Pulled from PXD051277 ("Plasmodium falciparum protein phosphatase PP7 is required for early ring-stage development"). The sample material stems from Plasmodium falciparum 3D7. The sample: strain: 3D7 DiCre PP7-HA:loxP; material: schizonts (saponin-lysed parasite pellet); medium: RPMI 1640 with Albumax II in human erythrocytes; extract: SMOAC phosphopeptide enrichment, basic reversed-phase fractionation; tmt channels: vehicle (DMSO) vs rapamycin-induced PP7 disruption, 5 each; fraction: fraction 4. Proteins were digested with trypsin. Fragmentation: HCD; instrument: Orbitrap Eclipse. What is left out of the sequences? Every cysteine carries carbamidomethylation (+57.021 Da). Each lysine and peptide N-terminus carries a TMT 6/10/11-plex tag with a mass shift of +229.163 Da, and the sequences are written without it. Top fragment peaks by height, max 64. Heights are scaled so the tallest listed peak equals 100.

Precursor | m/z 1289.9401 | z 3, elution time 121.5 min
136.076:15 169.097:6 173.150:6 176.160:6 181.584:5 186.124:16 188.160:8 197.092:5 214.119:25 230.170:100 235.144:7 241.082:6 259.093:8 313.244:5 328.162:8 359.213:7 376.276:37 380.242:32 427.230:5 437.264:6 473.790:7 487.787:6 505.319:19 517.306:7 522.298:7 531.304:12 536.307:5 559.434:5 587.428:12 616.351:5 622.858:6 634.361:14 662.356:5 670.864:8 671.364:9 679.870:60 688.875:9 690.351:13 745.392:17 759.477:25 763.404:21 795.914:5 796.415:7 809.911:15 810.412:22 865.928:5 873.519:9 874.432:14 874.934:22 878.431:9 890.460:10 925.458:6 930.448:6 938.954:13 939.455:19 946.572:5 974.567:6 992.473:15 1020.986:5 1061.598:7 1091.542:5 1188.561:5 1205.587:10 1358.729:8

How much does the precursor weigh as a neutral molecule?
Take the m/z, subtract 1.00728, multiply what remains by 3, and you get 3866.798 Da.

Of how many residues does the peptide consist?
It contains 27 residues.

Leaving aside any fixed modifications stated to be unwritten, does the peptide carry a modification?
Yes, this peptide has phosphorylation on S8.

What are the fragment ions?
imm(Y) = 136.076; int. VN-CO = 186.124; int. VN = 214.119; whole tag = 230.170; int. EE-H2O = 241.082; int. EE = 259.093; int. NVN = 328.162; y(1) = 376.276; b(3)++ = 380.242; int. VNVN = 427.230; b(4)++ = 437.264; b(5)++ = 487.787; y(2) = 505.319; b(6)-H2O++ = 522.298; b(6)++ = 531.304; a(1) = 559.434; b(1) = 587.428; y(3)-H2O = 616.351; y(3) = 634.361; b(9)-H3PO4++ = 679.870; y(4)-H2O = 745.392; b(3) = 759.477; y(4) = 763.404; b(11)-H3PO4++ = 809.911; b(11)-H3PO4++ isotope = 810.412; b(4) = 873.519; b(12)-H3PO4++ = 874.432; b(12)-H3PO4++ isotope = 874.934; y(5) = 878.431; b(13)-H3PO4++ = 938.954; b(13)-H3PO4++ isotope = 939.455; a(5) = 946.572; b(5) = 974.567; y(6) = 992.473; b(6) = 1061.598; y(7) = 1091.542; y(8)-NH3 = 1188.561; y(8) = 1205.587; b(9)-H3PO4 = 1358.729

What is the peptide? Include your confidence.
KGDNTSLS[Phospho]DMEEEYVNVNVNVNDEEEK
Chance of being right: 95%
Other possibilities: KGDNTS[Phospho]LSDMEEEYVNVNVNVNDEEEK - 5%
The fragments leave the site open.

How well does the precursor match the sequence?
With a calculated m/z of 1289.9411, the error comes to -0.8 ppm.

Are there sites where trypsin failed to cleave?
Yes, 1; the enzyme did not cut after K1.

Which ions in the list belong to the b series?
b1, b3, b4, b5 and b6.